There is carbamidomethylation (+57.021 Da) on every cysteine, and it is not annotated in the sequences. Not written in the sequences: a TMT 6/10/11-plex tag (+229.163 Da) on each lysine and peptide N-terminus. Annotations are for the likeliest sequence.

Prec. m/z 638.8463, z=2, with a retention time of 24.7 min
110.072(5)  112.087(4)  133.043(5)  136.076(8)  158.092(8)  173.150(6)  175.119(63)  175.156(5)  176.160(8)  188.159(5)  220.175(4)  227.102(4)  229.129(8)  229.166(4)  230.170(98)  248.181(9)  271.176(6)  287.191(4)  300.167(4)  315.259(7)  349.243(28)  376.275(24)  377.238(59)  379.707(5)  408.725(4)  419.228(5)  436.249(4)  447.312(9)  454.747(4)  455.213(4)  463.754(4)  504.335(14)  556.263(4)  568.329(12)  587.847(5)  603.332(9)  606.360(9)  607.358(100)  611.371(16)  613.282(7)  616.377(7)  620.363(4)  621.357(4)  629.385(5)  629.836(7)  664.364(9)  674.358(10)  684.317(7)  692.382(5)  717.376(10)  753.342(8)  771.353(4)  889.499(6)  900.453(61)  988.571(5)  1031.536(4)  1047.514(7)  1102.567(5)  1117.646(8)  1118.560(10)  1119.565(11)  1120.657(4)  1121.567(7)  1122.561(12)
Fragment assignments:
mz,ion
175.119,y1
674.358,y7
900.453,y9
377.238,b1
603.332,b3
717.376,b4
1031.536,b8
1102.567,b9
158.092,y1-17
229.129,y2-17
300.167,y3-17
349.243,a1
629.836,parent-18(2+)
112.087,R-17 immonium
230.170,tag ion
Call: FPENVGSAAR
Chance of being right: 99%
Other candidates: none close
Chemical formula: C53[13C]4H90N15[15N]O17
Calculated monoisotopic mass: 1275.6774 Da
Error: +0.5 ppm
Share of listed intensity explained: 47%
Bond coverage: 5 of 9
From protein: tRNA (cytidine/uridine-2'-O-)-methyltransferase TrmJ (trmJ, A0A6P1ZGV2)
Residues: 14-23
Measured neutral mass: 1275.678 Da
Order not shown by the fragments: P2-E3, V5-A8

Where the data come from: Biological source: Oceanidesulfovibrio marinus. Conditions of this sample: run type: fraction series; strain: CS1; material: cells. Digestion of the proteins employed trypsin. MS/MS on Q Exactive Plus, fragmentation by HCD.